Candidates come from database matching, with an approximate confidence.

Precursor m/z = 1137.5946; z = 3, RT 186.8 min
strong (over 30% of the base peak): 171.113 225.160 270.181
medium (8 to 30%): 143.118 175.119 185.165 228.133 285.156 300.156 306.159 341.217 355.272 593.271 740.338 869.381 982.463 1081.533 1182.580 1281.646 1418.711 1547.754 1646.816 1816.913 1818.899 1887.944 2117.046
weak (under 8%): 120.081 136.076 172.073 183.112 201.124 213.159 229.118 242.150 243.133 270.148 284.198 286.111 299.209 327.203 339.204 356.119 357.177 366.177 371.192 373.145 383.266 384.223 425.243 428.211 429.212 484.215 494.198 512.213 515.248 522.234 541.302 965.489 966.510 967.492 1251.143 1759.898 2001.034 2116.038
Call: VAVIGGGNSGVEAAIDLAGLVEHVTVLEFASEMR [very strong]
Modifications: none
Chemical formula: C149H244N40O49S
Calculated mass: 3409.7552 Da
Precursor mass error: +2.0 ppm
Bond coverage: 20 of 33
From protein: Alkyl hydroperoxide reductase subunit F (ahpF, B4ETU4)
Residues: 358-391
Labelled peaks: {"171.11": "b2", "270.18": "b3", "1182.58": "y10", "143.12": "a2", "982.46": "y8", "740.34": "y6", "185.17": "int. VI-28", "175.12": "y1", "1418.71": "y12", "1281.65": "y11", "1547.75": "y13", "306.16": "y2", "1646.82": "y14", "1816.91": "y16", "1081.53": "y9", "869.38": "y7", "341.22": "int. AVIG", "355.27": "a4", "593.27": "y5", "300.16": "int. VEA", "228.13": "int. IGG", "285.16": "int. IGGG", "1887.94": "y17", "357.18": "int. GVEA", "371.19": "int. VEAA", "229.12": "int. VE", "522.23": "y4", "120.08": "immonium F", "213.16": "int. VI", "327.20": "int. VIGG", "242.15": "int. LAG", "2001.03": "y18", "201.12": "int. VT", "172.07": "int. GN", "284.20": "int. AVI", "366.18": "int. VEH", "183.11": "int. VT-18", "1759.90": "y15", "243.13": "int. LE", "383.27": "b4"}

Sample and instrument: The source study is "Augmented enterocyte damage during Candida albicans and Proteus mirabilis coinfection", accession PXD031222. Species listed for the study: Candida albicans and Proteus mirabilis HI4320. Sample conditions: strain: HI4320; medium: KBM cell culture medium; treatment: none (unconditioned medium); time: 5 h. Protein digestion was performed with trypsin. Instrument of acquisition: Q Exactive HF.